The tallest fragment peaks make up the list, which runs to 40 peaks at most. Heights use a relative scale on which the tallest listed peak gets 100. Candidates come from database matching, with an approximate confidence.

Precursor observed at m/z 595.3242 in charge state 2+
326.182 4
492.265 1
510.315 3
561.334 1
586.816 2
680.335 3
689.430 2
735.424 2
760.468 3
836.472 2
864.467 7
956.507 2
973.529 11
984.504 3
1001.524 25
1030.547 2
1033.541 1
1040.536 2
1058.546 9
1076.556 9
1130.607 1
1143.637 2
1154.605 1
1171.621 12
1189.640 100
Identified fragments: 326.182 -> y3, 492.265 -> b8-H2O²⁺, 510.315 -> b4, 586.816 -> p-NH3²⁺, 680.335 -> y6, 735.424 -> b6, 836.472 -> a7, 864.467 -> b7, 973.529 -> a8, 984.504 -> b8-NH3, 1001.524 -> b8, 1030.547 -> a9, 1033.541 -> y9, 1040.536 -> b9-H2O, 1058.546 -> b9, 1189.640 -> p
ID: RPQKPQEHGL
How sure: 99%
Mods: none
Formula: C51H84N18O15
Calculated monoisotopic mass: 1188.6364 Da
Error: -2.1 ppm
Matched intensity: 84%
From protein: Protein SFI1 homolog (SFI1, A8K8P3)
Protein's organism: Homo sapiens
Residues the ladder does not order: P2-K4, P5-Q6

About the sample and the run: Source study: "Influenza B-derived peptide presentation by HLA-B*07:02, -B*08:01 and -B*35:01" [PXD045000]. The biological material was derived from Homo sapiens. These are peptides measured without any protease digest. Data were collected on Q Exactive.